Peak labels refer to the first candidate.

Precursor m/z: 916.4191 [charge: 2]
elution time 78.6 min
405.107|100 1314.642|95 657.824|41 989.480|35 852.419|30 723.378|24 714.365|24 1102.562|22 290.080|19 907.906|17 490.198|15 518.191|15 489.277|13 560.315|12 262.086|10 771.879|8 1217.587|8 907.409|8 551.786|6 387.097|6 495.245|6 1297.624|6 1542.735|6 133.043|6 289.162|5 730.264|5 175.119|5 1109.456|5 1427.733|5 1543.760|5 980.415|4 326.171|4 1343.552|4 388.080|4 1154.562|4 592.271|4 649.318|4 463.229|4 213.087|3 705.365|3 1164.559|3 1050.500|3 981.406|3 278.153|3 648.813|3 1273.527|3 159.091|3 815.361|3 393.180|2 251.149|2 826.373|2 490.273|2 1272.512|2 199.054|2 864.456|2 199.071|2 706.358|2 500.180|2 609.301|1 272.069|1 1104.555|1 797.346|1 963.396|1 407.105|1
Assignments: 133.04 [a_1]; 175.12 [y_1]; 213.09 [internal PD]; 251.15 [internal LH]; 262.09 [a_2]; 272.07 [b_2-H2O]; 289.16 [y_2]; 290.08 [b_2]; 326.17 [internal DLP]; 387.10 [b_3-H2O]; 405.11 [b_3]; 463.23 [internal PDLH]; 489.28 [y_4]; 490.20 [a_4]; 495.25 [y_8++]; 500.18 [b_4-H2O]; 518.19 [b_4]; 551.79 [y_9++]; 560.32 [y_5]; 592.27 [internal PDLHE]; 609.30 [y_10++]; 648.81 [y_11-H2O++]; 649.32 [y_11-H2O++ isotope]; 657.82 [y_11++]; 705.37 [y_6-H2O]; 714.37 [y_12++]; 723.38 [y_6]; 730.26 [b_6]; 771.88 [y_13++]; 852.42 [y_7]; 907.41 [precursor-H2O++]; 907.91 [precursor-NH3++]; 980.42 [b_8]; 989.48 [y_8]; 1102.56 [y_9]; 1109.46 [b_9]; 1217.59 [y_10]; 1272.51 [b_10]; 1297.62 [y_11-NH3]; 1314.64 [y_11]; 1343.55 [b_11]; 1427.73 [y_12]
Suggested sequence: C[Carbamidomethyl]EDLPDLHEYASINR
Conf.: 99%
Elemental formula: C77H118N22O28S
Monoisotopic mass: 1830.8207 Da
Bond coverage: 12 of 14
Source protein: Enhancer of polycomb homolog 1 (EPC1, Q9H2F5)
Protein positions: 22-36
Taxon: Homo sapiens
Neutral mass: 1830.824 Da
Residues whose order the peaks leave open: C1-E2, S12-I13

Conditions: In terms of species, the sample is from Homo sapiens. Sample conditions: strain: LoVo. Proteins were proteolysed with trypsin. Fragmentation: HCD.